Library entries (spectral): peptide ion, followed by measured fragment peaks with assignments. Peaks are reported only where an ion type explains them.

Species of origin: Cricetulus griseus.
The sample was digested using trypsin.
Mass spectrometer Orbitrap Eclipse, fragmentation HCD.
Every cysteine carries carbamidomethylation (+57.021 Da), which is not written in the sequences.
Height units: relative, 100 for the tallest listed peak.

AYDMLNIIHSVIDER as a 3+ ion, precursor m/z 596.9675
175.1187	48 (y1)
207.1125	100 (a2)
235.1078	20 (b2)
304.1615	64 (y2)
350.1339	26 (b3)
474.2051	14 (internal-DMLN)
631.3451	14 (y5)
718.3777	25 (y6)
720.3950	18 (y12++)
777.8967	34 (y13++)
778.3914	45 (y13++ isotope)
837.4270	13 (y7-H2O)
855.4310	42 (y7)
968.5186	36 (y8)
1195.6483	13 (y10)
Match confidence: very high, 99%